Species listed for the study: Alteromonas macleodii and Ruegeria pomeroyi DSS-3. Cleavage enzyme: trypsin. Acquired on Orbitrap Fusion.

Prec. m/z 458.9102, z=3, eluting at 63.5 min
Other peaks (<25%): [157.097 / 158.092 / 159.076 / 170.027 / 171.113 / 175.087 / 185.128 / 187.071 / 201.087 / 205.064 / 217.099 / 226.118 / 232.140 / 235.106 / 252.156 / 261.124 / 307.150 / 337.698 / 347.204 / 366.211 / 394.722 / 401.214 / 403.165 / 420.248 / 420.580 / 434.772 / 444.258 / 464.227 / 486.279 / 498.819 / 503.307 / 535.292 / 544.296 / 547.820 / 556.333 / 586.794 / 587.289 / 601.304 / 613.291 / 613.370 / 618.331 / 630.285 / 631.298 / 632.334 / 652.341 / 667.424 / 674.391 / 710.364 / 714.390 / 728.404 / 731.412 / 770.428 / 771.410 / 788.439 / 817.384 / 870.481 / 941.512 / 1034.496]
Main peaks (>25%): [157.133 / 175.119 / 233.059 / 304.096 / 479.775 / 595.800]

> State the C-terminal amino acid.
R = arginine.

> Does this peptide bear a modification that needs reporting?
None to report.

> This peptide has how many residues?
Residue count: 13.

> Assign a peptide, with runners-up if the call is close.
- AICEAVGIDATRR 99%

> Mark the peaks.
157.097 int VG, 157.133 a2, 158.092 y1-NH3, 159.076 int DA-CO, 171.113 int AV, 175.119 y1, 185.128 b2, 187.071 int DA, 201.087 int EA, 205.064 int CE-CO, 217.099 int IC, 233.059 int CE, 252.156 y4²⁺, 304.096 int CEA, 366.211 y6²⁺, 394.722 y7²⁺, 403.165 int CEAV, 444.258 y8²⁺, 479.775 y9²⁺, 486.279 y4-NH3, 503.307 y4, 535.292 y10-H2O²⁺, 544.296 y10²⁺, 586.794 y11-H2O²⁺, 587.289 b6, 595.800 y11²⁺, 601.304 y5-NH3, 618.331 y5, 652.341 y12²⁺, 714.390 y6-NH3, 731.412 y6, 770.428 y7-H2O, 771.410 y7-NH3, 788.439 y7, 870.481 y8-NH3, 941.512 y9-NH3